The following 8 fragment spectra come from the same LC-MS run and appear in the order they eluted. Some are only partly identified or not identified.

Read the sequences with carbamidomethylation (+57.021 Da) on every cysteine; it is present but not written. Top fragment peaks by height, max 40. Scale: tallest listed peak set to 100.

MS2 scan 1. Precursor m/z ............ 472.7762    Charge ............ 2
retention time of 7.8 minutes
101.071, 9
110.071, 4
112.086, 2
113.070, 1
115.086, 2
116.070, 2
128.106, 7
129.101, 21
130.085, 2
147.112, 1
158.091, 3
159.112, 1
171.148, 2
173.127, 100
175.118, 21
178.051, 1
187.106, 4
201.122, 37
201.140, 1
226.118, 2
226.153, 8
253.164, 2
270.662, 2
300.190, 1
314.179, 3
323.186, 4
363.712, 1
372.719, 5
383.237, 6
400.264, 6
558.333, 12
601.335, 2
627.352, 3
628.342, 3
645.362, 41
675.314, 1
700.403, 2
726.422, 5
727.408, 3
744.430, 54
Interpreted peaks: y1 at 175.118; y3 at 400.264; y5 at 558.333; y6 at 645.362; y6 2+ at 323.186; y7 at 744.430; y7 2+ at 372.719; b2 at 201.122; b3 at 300.190; y1-NH3 at 158.091; y3-NH3 at 383.237; y5-H2O 2+ at 270.662; y6-H2O at 627.352; y6-NH3 at 628.342; y6-H2O 2+ at 314.179; y7-H2O at 726.422; y7-NH3 at 727.408; y7-H2O 2+ at 363.712; a2 at 173.127; int(VS-CO) at 159.112; int(VS) at 187.106; int(PK) at 226.153; imm(R-NH3) at 112.086
Plausible peptides: {"TVVSGTPKR": "99%"}
Mods: none; Precursor neutral mass: 943.538 Da

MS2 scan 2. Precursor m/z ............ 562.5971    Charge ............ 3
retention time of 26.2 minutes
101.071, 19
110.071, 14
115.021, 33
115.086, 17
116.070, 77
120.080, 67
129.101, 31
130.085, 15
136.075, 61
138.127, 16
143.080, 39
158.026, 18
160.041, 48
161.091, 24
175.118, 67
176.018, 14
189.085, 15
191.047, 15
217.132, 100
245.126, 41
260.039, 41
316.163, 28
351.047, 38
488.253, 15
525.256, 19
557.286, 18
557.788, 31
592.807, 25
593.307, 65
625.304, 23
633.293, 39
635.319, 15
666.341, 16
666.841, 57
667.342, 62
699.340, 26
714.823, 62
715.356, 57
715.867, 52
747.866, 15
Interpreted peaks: y1 at 175.118; y4 at 488.253; y5 at 635.319; y8 2+ at 525.256; y10 2+ at 633.293; y11 2+ at 714.823; imm(Q) at 101.071; imm(F) at 120.080; imm(Y) at 136.075
Plausible peptides: {"SGLYTDREEFGQQR": "90%"}
Mods: none; Precursor neutral mass: 1684.769 Da

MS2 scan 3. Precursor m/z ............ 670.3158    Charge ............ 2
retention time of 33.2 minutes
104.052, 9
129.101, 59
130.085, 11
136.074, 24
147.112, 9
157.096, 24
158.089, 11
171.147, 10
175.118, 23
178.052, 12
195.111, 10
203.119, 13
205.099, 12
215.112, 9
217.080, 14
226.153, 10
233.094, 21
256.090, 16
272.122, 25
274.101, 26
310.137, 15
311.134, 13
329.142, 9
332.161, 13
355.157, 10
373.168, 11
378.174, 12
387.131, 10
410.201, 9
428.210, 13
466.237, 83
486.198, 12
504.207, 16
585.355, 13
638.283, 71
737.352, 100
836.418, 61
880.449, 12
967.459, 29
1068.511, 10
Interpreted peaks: y1 at 175.118; y4 at 466.237; y6 at 638.283; y7 at 737.352; y8 at 836.418; y9 at 967.459; y10 at 1068.511; b2 at 157.096; b3 at 272.122; b4 at 373.168; b5 at 504.207; y1-NH3 at 158.089; y2-NH3 at 215.112; y3-NH3 at 378.174; y6-NH3 2+ at 311.134; y8-NH3 2+ at 410.201; b4-H2O at 355.157; b5-H2O at 486.198; a2 at 129.101; int(TM-CO) at 205.099; int(DT) at 217.080; int(TM) at 233.094; int(GDT-H2O) at 256.090; int(GDT) at 274.101; int(TMV) at 332.161; imm(M) at 104.052; imm(Y) at 136.074
Plausible peptides: {"VGDTMVVGDAYGR": "99%"}
Mods: none; Precursor neutral mass: 1338.617 Da

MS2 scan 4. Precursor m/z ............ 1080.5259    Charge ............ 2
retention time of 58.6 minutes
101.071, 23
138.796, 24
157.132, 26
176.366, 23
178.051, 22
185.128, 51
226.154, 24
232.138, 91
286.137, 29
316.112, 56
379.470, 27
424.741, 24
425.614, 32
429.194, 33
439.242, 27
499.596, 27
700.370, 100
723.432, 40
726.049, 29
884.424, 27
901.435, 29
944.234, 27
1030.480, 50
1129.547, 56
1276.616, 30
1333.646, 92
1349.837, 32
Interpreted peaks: y2 at 232.138; y6 at 700.370; y8 at 901.435; y9 at 1030.480; y10 at 1129.547; y11 at 1276.616; y12 at 1333.646; b2 at 185.128; b4 at 429.194; b9 at 884.424; a2 at 157.132; int(PK) at 226.154; int(DVA) at 286.137; int(AED) at 316.112; imm(Q) at 101.071
Plausible peptides: {"LAEDVADLGFVESNPKQDGR": "90%"}
Mods: none; Precursor neutral mass: 2159.037 Da

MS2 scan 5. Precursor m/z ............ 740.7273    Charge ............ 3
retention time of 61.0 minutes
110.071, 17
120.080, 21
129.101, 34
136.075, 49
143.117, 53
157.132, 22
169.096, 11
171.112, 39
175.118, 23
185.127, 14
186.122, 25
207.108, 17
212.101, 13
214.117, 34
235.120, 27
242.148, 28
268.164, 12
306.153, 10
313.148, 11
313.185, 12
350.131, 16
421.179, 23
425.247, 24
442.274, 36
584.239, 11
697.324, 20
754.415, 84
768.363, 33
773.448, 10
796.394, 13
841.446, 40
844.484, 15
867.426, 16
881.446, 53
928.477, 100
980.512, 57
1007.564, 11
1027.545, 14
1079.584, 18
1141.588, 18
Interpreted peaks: y1 at 175.118; y4 at 442.274; y7 at 754.415; y8 at 841.446; y9 at 928.477; y10 at 1027.545; y11 at 1141.588; b2 at 185.127; b7 at 768.363; b8 at 881.446; b9 at 980.512; b10 at 1079.584; y4-NH3 at 425.247; a2 at 157.132; int(GL-CO) at 143.117; int(AP) at 169.096; int(GL) at 171.112; int(VN-CO) at 186.122; int(PN) at 212.101; int(VN) at 214.117; int(PGL) at 268.164; int(APH) at 306.153; int(PNT) at 313.148; int(VVN) at 313.185; int(ADY) at 350.131; int(PHAD) at 421.179; int(PHADY) at 584.239; int(PHADYL) at 697.324; imm(H) at 110.071; imm(Y) at 136.075
Plausible peptides: {"LAPHADYLVVNVSSPNTPGLR": "99%"}
Mods: none; Precursor neutral mass: 2219.160 Da

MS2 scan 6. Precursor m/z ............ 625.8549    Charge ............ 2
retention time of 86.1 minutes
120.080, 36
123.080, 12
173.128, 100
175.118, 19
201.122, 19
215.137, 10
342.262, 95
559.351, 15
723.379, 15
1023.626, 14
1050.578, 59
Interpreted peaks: y1 at 175.118; y5 at 559.351; y10 at 1050.578; b2 at 201.122; a2 at 173.128; imm(F) at 120.080
Plausible peptides: {"SIGSTFVSLALR": "90%"}
Mods: none; Precursor neutral mass: 1249.695 Da

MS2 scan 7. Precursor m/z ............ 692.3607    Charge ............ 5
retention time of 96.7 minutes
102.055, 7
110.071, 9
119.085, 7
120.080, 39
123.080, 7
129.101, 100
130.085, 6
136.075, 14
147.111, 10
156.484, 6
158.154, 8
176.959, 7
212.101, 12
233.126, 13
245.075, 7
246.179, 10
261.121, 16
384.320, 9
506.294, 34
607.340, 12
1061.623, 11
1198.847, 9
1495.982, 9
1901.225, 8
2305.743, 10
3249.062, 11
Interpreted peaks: y1 at 147.111; y2 at 246.179; y4 at 506.294; y5 at 607.340; y9 at 1061.623; y1-H2O at 129.101; y1-NH3 at 130.085; imm(E) at 102.055; imm(F) at 120.080; imm(Y) at 136.075
Plausible peptides: {"KAPNFDELESKTEM[Oxidation]FETGVKVIDLLTPYVK": "60%"}
Precursor neutral mass: 3456.767 Da

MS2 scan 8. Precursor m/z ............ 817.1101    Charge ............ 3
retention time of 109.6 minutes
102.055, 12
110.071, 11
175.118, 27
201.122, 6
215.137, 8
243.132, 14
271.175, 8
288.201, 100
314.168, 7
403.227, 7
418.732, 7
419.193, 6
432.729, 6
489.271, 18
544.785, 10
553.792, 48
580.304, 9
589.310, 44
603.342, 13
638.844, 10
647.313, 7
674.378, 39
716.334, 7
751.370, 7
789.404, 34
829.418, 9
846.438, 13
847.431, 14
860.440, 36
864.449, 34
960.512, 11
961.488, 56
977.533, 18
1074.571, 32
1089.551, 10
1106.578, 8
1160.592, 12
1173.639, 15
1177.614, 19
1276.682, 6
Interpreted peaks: y1 at 175.118; y2 at 288.201; y3 at 403.227; y5 at 603.342; y6 at 674.378; y7 at 789.404; y8 at 860.440; y9 at 961.488; y10 at 1074.571; y11 at 1173.639; b7 at 751.370; b8 at 864.449; b8 2+ at 432.729; b9 at 977.533; b9 2+ at 489.271; b10 at 1106.578; b10 2+ at 553.792; b11 at 1177.614; b11 2+ at 589.310; b12 at 1276.682; b12 2+ at 638.844; b6-NH3 at 647.313; b8-H2O at 846.438; b8-NH3 at 847.431; b9-NH3 at 960.512; b10-NH3 at 1089.551; b10-H2O 2+ at 544.785; b11-NH3 at 1160.592; b11-H2O 2+ at 580.304; a3 at 271.175; int(SL) at 201.122; int(LT) at 215.137; int(LE) at 243.132; int(LEA) at 314.168; imm(E) at 102.055; imm(H) at 110.071
Plausible peptides: {"QGLHIDSLLEAVVLTADASLDLR": "99%"}
Mods: none; Precursor neutral mass: 2448.308 Da

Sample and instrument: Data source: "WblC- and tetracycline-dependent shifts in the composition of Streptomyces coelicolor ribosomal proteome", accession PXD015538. Organism: Streptomyces coelicolor A3(2). The study tests whether the antibiotic-responsive transcription factor WblC (WhiB7) changes the protein composition of ribosomes during tetracycline stress in Streptomyces coelicolor. 70S ribosome fractions from untreated wild type, tetracycline-treated wild type and tetracycline-treated ΔwblC cells were compared by label-free quantitative proteomics. Sample conditions: strain: A3(2); material: 70S ribosome fraction; genotype: wblC deletion mutant; treatment: tetracycline; dose: 0.25 µg/ml; time: 2 h. Digestion enzyme: trypsin. The peptide ions were fragmented by HCD; the mass spectrometer was Q Exactive.